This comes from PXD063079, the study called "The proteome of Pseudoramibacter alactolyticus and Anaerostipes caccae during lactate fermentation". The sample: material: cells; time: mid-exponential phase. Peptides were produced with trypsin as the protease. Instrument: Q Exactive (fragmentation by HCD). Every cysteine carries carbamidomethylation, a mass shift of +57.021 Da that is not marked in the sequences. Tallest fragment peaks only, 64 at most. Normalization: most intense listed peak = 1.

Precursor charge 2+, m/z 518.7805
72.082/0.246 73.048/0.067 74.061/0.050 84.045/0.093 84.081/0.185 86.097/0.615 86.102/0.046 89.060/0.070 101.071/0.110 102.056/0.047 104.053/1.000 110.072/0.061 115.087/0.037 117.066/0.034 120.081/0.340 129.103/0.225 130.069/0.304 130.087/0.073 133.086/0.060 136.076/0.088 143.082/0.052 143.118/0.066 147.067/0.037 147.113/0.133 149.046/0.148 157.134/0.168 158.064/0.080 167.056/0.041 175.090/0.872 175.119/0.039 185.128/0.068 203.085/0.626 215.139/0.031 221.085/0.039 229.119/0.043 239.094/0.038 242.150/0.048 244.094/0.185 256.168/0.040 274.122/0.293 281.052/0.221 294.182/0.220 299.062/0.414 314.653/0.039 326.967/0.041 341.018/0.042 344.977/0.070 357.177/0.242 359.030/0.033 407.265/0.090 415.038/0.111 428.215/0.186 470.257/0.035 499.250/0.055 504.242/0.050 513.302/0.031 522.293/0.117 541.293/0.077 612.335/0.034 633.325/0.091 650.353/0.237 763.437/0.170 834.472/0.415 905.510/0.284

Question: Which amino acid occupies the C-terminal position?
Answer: Lysine, i.e. K.

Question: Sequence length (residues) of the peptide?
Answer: 9 residues long.

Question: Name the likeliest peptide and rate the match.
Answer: MAAIQDIFK (0.99)

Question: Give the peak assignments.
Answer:
84.05 → imm Q-NH3
84.08 → imm K-NH3
86.10 → imm L/I
101.07 → imm Q
104.05 → imm M
115.09 → AA-CO internal
120.08 → imm F
129.10 → y1-H2O
130.09 → y1-NH3
143.08 → AA internal
147.11 → y1
157.13 → AI-CO internal
175.09 → a2
185.13 → AI internal
203.09 → b2
229.12 → DI internal
242.15 → IQ internal
244.09 → QD internal
256.17 → AAI internal
274.12 → b3
294.18 → y2
357.18 → IQD internal
407.27 → y3
428.22 → AIQD internal
522.29 → y4
633.33 → y5-NH3
650.35 → y5
763.44 → y6
834.47 → y7
905.51 → y8

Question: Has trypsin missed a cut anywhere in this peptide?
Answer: The peptide contains none.

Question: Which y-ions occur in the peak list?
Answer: y1, y2, y3, y4, y5, y6, y7 and y8.

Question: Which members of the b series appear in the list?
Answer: b2 and b3.